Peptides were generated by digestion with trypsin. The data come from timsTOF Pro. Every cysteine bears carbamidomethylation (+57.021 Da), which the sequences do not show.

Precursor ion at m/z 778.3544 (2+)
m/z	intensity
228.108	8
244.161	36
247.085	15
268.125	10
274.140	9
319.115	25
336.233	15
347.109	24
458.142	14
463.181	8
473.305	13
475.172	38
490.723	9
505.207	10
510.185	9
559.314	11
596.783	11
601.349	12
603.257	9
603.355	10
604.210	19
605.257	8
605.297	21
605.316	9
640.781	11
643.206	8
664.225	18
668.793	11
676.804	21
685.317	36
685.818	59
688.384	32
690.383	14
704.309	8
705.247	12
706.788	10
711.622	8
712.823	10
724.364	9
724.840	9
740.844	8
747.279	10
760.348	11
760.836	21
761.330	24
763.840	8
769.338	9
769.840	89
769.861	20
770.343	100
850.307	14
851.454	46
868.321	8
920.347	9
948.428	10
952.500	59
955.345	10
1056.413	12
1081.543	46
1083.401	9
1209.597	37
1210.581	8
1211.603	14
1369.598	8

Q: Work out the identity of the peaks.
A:
y2	244.161
y4	473.305
y6	688.384
y7	851.454
y8	952.500
y9	1081.543
y10	1209.597
y10 2+	605.297
y11 2+	685.317
b2	347.109
b3	475.172
b4	604.210
b6	868.321
b7	955.345
b8	1083.401
y10-NH3 2+	596.783
y11-NH3 2+	676.804
b3-NH3	458.142
b6-H2O	850.307
a2	319.115
precursor-NH3 2+	769.840
y11 2+ isotope	685.818
precursor-NH3 2+ isotope	770.343

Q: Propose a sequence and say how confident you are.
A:
* WCQETYSQTKPK (almost certain)

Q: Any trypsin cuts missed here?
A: No, none.

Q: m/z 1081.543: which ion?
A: Ion y9 is the peak at m/z 1081.543: the last 9 residues (ETYSQTKPK), charge 1+.